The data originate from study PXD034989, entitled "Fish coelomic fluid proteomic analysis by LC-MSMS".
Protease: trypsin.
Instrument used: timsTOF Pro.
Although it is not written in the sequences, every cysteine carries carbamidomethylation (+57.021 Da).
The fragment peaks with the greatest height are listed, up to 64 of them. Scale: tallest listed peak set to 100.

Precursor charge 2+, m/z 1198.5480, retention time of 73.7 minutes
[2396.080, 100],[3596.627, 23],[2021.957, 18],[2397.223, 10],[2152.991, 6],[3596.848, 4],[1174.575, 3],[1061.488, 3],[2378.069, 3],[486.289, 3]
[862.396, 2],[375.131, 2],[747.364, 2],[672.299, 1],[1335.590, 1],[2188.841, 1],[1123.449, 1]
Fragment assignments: b3 = 375.131; y4 = 486.289; b6 = 672.299; y6 = 747.364; y7 = 862.396; y9 = 1061.488; b9 = 1123.449; y10 = 1174.575; b11 = 1335.590; y17 = 2021.957; y18 = 2152.991; prec = 2396.080
Assignment: NEMPISCYQVLAQDCTPELK (confidence 0.90)
Mods: only the fixed ones
Calculated mass: 2395.0858 Da
Error: -1.8 ppm
Explained intensity: 78%
Backbone bonds with an ion: 9 of 19
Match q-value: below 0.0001
Precursor neutral mass: 2395.081 Da
Order not fixed by the main ion series: N1-E2, P4-S6, C7-Q9, A12-Q13, C15-T16, P17-K20